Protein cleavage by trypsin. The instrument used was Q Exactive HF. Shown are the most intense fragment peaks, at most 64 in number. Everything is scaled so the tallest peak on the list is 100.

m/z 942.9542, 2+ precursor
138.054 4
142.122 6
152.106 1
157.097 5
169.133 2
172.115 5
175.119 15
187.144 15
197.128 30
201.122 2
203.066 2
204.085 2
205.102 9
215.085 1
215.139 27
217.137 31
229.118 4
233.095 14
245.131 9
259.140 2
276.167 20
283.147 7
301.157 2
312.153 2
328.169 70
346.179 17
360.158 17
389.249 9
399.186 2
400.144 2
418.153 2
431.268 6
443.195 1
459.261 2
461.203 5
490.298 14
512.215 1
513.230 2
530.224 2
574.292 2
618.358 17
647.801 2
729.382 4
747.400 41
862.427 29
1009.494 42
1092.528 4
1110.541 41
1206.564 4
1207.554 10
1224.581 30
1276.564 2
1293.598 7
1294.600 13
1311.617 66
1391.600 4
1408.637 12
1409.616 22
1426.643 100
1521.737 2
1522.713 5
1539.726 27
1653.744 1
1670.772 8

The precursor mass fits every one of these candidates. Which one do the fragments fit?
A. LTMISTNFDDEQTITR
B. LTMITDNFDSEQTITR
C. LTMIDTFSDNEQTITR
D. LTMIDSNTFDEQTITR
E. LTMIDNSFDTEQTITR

The peptide is LTMIDSNTFDEQTITR (D). Count of matched b and y ions: 13 for A, 12 for B, 14 for C, 18 for D and 15 for E.

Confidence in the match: almost certain
Peak labels: y1 175.119 | a2 187.144 | b2-18 197.128 | internal-ID-28 201.122 | internal-DS 203.066 | internal-TM-28 205.102 | internal-TM-18 215.085 | b2 215.139 | internal-MI-28 217.137 | internal-ID 229.118 | internal-TM 233.095 | internal-MI 245.131 | y2-17 259.140 | y2 276.167 | b3-18 328.169 | b3 346.179 | internal-MID 360.158 | y3 389.249 | a4 431.268 | b4 459.261 | internal-TMID 461.203 | y4 490.298 | b5 574.292 | y5 618.358 | y11-17^2+ 647.801 | y6-18 729.382 | y6 747.400 | y7 862.427 | y8 1009.494 | y9-18 1092.528 | y9 1110.541 | y10-18 1206.564 | y10-17 1207.554 | y10 1224.581 | y11-18 1293.598 | y11-17 1294.600 | y11 1311.617 | y12-18 1408.637 | y12-17 1409.616 | y12 1426.643 | y13-17 1522.713 | y13 1539.726 | y14-17 1653.744 | y14 1670.772